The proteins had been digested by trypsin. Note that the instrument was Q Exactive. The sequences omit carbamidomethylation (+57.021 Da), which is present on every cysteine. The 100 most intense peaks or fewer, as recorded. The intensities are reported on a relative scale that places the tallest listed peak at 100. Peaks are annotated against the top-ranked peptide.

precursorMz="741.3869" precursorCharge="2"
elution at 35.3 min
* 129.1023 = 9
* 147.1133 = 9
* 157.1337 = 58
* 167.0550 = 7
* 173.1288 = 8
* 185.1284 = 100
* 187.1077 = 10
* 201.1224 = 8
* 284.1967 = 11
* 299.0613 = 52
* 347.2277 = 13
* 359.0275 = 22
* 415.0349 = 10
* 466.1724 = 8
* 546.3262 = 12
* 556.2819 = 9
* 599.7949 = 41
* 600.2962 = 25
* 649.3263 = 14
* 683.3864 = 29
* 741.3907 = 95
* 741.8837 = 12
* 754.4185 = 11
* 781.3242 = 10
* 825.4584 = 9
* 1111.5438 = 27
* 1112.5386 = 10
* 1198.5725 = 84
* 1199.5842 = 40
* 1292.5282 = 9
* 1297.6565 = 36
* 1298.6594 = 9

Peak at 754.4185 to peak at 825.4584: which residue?
The gap comes to 71.0399. The residue that fits is alanine (A), residue mass 71.0371.

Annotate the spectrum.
[(129.1023, "y1-H2O"), (147.1133, "y1"), (157.1337, "a2"), (173.1288, "SL-CO internal"), (185.1284, "b2"), (187.1077, "VS internal"), (201.1224, "SL internal"), (284.1967, "b3"), (347.2277, "y3"), (546.3262, "y5"), (556.2819, "y11++"), (599.7949, "y12++"), (600.2962, "y12++ 13C"), (649.3263, "y13++"), (683.3864, "y6"), (741.3907, "p++"), (754.4185, "y7"), (825.4584, "y8"), (1111.5438, "y11"), (1112.5386, "y11 13C"), (1198.5725, "y12"), (1199.5842, "y12 13C"), (1297.6565, "y13"), (1298.6594, "y13 13C")]

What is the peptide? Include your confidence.
1. ALVSGDNAAHQASLK [very strong]

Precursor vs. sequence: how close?
The calculated value is m/z 741.3890, and the resulting error is -2.8 ppm.